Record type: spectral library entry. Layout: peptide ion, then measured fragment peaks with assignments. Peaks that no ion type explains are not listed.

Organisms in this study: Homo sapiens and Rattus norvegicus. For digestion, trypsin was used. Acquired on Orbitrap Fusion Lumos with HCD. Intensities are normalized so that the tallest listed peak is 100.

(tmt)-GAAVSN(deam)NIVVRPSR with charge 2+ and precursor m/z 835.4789
"112.088","11" immonium R-NH3
"175.120","21" y1
"228.136","11" NI internal
"230.172","100" cleaved tag
"259.198","12" a1
"287.193","31" b1
"327.205","9" NIV internal
"330.236","36" a2
"342.179","23" y3-NH3
"358.231","55" b2
"359.206","36" y3
"401.273","27" a3
"429.269","92" b3
"470.791","16" y8 2+
"500.343","17" a4
"528.338","52" b4
"615.370","25" b5
"656.388","13" b11 2+
"730.398","93" b6
"748.427","10" b13 2+
"826.482","10" precursor-H2O 2+
"826.976","40" precursor-NH3 2+
"844.442","35" b7
"923.548","49" y8-NH3
"929.532","10" a8
"940.576","38" y8
"957.526","17" b8
"1038.578","14" b9-H2O
"1056.596","21" b9
"1125.612","13" y10-NH3
Certainty: very strong